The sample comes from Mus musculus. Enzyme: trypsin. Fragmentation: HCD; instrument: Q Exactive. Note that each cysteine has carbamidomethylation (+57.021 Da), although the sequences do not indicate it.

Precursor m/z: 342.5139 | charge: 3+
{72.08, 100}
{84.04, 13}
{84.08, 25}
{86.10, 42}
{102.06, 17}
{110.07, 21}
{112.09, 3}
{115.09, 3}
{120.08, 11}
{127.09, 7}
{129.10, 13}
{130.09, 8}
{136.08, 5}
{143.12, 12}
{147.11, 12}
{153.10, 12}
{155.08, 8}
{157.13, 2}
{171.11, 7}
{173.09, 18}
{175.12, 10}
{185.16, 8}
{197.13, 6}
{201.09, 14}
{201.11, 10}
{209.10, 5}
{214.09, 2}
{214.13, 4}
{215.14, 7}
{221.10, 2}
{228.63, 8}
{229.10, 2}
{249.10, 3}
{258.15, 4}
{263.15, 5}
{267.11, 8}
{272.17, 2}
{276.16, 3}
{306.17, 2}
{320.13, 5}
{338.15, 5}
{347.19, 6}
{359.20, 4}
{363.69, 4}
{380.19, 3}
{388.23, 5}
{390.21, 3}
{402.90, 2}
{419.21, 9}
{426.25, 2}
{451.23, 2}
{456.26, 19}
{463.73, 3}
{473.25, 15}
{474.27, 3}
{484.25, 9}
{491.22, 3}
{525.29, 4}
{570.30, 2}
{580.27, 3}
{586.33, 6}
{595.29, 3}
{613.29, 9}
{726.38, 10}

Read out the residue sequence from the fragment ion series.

A neutral mass of 1024.520 Da follows from the precursor at m/z 342.5139 with charge 3+.

Here is the y series, read from the C-terminus and starting from water plus a proton (19.018):
y1 147.11: +128.09 = K
y2 276.16: +129.05 = E
y3 347.19: +71.03 = A
y4 484.25: +137.06 = H
y5 613.29: +129.04 = E
y6 726.38: +113.09 = L/I
Whole peptide (MH+) minus the last y ion: 299.15 = a gap (could be L/I + W, in either order)

What the steps support is (299.15 Da)LEHAEK; they leave the rest open. L = Leu or Ile.

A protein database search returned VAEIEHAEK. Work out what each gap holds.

299.15 Da is VAE, whose residues add up to 299.148.
Whole peptide: calculated 1024.519 Da, measured 1024.520.

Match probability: 99%
Assigned peaks: 72.08: immonium V, 84.04: immonium E-H2O, 84.08: immonium K-NH3, 86.10: immonium L/I, 102.06: immonium E, 110.07: immonium H, 129.10: y(1)-H2O+, 130.09: y(1)-NH3+, 143.12: a(2)+, 147.11: y(1)+, 153.10: b(2)-H2O+, 171.11: b(2)+, 173.09: internal-AE-CO, 201.09: internal-AE, 209.10: internal-HA, 258.15: y(2)-H2O+, 276.16: y(2)+, 320.13: internal-EHA-H2O, 338.15: internal-EHA, 347.19: y(3)+, 363.69: y(6)++, 380.19: internal-IEH, 419.21: y(7)-H2O++, 451.23: internal-IEHA, 463.73: y(8)++, 484.25: y(4)+, 595.29: y(5)-H2O+, 613.29: y(5)+, 726.38: y(6)+